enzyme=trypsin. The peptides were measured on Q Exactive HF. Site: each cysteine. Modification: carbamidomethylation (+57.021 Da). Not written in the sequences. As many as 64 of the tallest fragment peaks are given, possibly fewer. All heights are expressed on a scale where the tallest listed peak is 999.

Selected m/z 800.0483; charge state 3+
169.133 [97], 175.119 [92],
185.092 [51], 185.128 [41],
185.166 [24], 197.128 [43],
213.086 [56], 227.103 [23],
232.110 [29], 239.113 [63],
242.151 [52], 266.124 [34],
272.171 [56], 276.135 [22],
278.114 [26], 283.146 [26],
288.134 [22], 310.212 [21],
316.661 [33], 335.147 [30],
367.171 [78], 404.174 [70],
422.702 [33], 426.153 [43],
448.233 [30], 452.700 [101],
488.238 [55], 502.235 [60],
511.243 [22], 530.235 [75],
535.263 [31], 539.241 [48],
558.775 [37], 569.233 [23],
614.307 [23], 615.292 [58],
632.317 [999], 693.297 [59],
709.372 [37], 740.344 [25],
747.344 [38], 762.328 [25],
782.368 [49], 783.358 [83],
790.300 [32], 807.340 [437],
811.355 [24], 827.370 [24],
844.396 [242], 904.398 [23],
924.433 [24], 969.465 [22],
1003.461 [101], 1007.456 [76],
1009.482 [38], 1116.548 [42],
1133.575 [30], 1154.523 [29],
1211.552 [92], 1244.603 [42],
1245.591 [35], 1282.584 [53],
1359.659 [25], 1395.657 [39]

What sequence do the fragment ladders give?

Precursor (3+) at m/z 800.0483: neutral mass 2397.123 Da.

y ions, from the C-terminus, starting at water plus a proton (19.018):
y1 175.119: +156.101 = R
y2 335.147: +160.028 = C(+57.02)
y3 448.233: +113.086 = L/I
y4 535.263: +87.030 = S
y5 632.317: +97.054 = P
y6 747.344: +115.027 = D
y7 844.396: +97.052 = P
y8 1007.456: +163.060 = Y
y9 1154.523: +147.067 = F
y10 1211.552: +57.029 = G
y11 1282.584: +71.032 = A
y12 1395.657: +113.073 = L/I
Delta mass, final y ion to intact peptide (MH+): 1002.47 = residues not identified by this step

The b-ion series, read from the N-terminus, with a start of 1.007 (one proton):
b2 239.113: +238.106 = possibly H + T (order not shown)
b3 367.171: +128.058 = Q
b4 530.235: +163.064 = Y
b5 693.297: +163.062 = Y
b6 807.340: +114.043 = N
b7 904.398: +97.058 = P
b8 1003.461: +99.063 = V
b9 1116.548: +113.087 = L/I
b? 1244.603: +128.055 = possibly Q, or A + G (order not shown)

Partial sequence: [238.106]QYYNPVLAGFYPDPSLCR. I and L are not distinguished.

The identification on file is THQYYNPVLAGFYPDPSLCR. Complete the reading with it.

Gap 238.106 -> TH (238.107)
Whole peptide: calculated 2397.121 Da, measured 2397.123.

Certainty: high, 99%
Peaks accounted for:
- y5, 632.317
- b6, 807.340
- y7, 844.396
- b8, 1003.461
- b7++, 452.700
- internal-PV-CO, 169.133
- y10, 1211.552
- y1, 175.119
- b3, 367.171
- y8, 1007.456
- b4, 530.235
- b6++, 404.174
- b2, 239.113
- b8++, 502.235
- b5, 693.297
- y5-NH3, 615.292
- internal-PD, 213.086
- y11, 1282.584
- internal-LAG, 242.151
- internal-PS, 185.092
- internal-PV, 197.128
- b11, 1244.603
- b9, 1116.548
- internal-LA, 185.128
- y12, 1395.657
- y6, 747.344
- b9++, 558.775
- internal-HQ, 266.124
- y5++, 316.661
- y7++, 422.702
- y4, 535.263
- y3, 448.233
- y2, 335.147
- y9, 1154.523
- internal-YN, 278.114
- y7-NH3, 827.370
- y5-H2O, 614.307
- internal-QYYN, 569.233
- b7, 904.398
- internal-AGF, 276.135
- internal-PVL, 310.212